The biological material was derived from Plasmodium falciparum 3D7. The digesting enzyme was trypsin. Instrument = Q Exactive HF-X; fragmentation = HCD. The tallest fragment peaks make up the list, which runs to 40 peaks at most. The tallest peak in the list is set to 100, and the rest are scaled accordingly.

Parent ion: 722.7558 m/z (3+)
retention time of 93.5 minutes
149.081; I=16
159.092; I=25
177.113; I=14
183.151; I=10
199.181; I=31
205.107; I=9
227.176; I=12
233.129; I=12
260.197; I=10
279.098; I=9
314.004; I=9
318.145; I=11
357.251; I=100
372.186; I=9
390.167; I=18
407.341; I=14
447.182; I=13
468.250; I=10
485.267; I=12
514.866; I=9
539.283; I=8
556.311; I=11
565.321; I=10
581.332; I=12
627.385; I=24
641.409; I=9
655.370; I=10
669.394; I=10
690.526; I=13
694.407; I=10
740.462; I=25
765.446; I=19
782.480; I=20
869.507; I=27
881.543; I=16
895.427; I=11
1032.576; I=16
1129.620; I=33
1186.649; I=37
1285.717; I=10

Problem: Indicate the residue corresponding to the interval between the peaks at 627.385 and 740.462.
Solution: With a residue mass of 113.084, leucine or isoleucine (L/I) matches the gap of 113.077.

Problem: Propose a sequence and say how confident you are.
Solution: ILNSGLLAVVGPYEINGVPLK
Posterior probability: 99%

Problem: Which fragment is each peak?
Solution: a2+ at 199.181; b2+ at 227.176; y2+ at 260.197; internal-GPY at 318.145; y3+ at 357.251; internal-LNSG at 372.186; internal-PYE at 390.167; b5-NH3+ at 468.250; b5+ at 485.267; y10-H2O++ at 556.311; y10++ at 565.321; b6-NH3+ at 581.332; y6+ at 627.385; b7-NH3+ at 694.407; y7+ at 740.462; b8-NH3+ at 765.446; b8+ at 782.480; y8+ at 869.507; b9+ at 881.543; y9+ at 1032.576; y10+ at 1129.620; y11+ at 1186.649; y12+ at 1285.717

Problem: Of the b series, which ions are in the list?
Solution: b2, b5, b8 and b9.

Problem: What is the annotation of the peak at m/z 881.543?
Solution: The m/z 881.543 peak is b9+, meaning the first 9 residues (ILNSGLLAV), charge 1+.